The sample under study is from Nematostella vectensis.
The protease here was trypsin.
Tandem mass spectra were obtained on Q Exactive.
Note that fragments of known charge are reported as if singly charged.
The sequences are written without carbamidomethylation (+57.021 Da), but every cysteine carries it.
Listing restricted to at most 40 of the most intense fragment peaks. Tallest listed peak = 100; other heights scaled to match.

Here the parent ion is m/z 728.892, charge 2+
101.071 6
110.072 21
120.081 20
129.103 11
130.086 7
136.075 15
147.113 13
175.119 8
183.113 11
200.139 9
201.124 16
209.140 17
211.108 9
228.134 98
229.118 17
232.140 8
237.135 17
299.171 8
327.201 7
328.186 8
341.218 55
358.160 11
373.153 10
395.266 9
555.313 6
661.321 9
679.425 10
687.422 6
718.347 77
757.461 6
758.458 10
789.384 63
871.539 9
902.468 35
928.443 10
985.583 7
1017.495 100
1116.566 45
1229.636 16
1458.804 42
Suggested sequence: LNLVDLAGSENVGR
Confidence in the match: 0.99
Mods: none | Calculated monoisotopic mass: 1455.7682 Da | Backbone bonds with an ion: 9 of 13 | Protein: Kinesin motor domain-containing protein (NEMVEDRAFT_v1g238203, A7RH21) | Residues: 253-266 | Species: Nematostella vectensis
Peaks accounted for: 175.119 = y1 | 200.139 = a2 | 201.124 = int(DL-CO) | 211.108 = b2-NH3 | 228.134 = b2 | 229.118 = int(DL) | 232.140 = y2 | 327.201 = int(NLV) | 328.186 = int(LVD) | 341.218 = b3 | 555.313 = b5 | 661.321 = y6 | 718.347 = y7 | 789.384 = y8 | 902.468 = y9 | 1017.495 = y10 | 1116.566 = y11 | 1229.636 = y12